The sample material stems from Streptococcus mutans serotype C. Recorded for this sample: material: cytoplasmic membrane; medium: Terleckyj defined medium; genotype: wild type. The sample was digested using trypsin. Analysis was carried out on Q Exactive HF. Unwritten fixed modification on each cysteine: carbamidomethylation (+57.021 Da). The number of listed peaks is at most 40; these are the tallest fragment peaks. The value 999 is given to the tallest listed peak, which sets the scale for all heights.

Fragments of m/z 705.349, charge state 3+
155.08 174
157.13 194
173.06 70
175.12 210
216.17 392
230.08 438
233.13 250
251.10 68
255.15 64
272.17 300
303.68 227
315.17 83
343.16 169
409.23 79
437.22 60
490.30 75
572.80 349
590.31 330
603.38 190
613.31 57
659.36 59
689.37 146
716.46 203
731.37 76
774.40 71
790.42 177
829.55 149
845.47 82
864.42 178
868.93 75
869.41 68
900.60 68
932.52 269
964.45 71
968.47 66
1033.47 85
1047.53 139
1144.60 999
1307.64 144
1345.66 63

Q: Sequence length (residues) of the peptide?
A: Residue count: 20.

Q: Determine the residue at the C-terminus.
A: That is arginine (R).

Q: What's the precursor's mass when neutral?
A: Mass (neutral) 2113.025 Da, computed as (m/z − 1.00728) × 3.

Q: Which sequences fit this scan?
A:
1) DGGLYFGPYPDSGAATEIKR - highly likely, 90%

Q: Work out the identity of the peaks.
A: 155.08 = int. GP; 173.06 = b2; 175.12 = y1; 230.08 = b3; 315.17 = a4; 343.16 = b4; 572.80 = y11(2+); 731.37 = y14(2+); 932.52 = y9; 1144.60 = y11

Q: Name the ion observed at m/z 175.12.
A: m/z 175.12 is assigned as y1, that is, the last residue (R), charge 1+.

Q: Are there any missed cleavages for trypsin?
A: The sequence shows 1: after K19.